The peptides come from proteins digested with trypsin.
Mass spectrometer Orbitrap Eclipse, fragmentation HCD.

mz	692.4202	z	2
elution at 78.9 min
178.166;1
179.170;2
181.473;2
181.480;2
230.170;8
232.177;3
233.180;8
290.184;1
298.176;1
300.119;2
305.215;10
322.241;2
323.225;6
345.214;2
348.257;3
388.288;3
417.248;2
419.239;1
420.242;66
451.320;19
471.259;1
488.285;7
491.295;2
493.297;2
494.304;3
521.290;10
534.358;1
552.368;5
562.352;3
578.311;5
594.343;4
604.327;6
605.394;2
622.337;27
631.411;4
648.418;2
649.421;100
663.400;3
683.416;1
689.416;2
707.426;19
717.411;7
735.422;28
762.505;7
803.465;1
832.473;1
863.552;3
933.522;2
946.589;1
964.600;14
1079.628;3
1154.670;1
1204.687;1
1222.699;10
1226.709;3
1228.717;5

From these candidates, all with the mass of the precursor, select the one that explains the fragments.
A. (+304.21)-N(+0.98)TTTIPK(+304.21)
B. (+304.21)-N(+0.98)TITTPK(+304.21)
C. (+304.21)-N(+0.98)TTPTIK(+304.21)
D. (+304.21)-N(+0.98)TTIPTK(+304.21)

The answer is D. Ion matches (b and y): 8 for A, 8 for B, 8 for C and 12 for D.

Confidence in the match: 0.99
Assigned peaks: whole tag (305.215), b1 (420.242), y1 (451.320), a2 (493.297), b2 (521.290), y2-H2O (534.358), y2 (552.368), a3 (594.343), b3-H2O (604.327), b3 (622.337), y3-H2O (631.411), y3 (649.421), precursor-H2O²⁺ (683.416), a4 (707.426), b4-H2O (717.411), b4 (735.422), y4 (762.505), b5 (832.473), y5 (863.552), b6 (933.522), y6-H2O (946.589), y6 (964.600)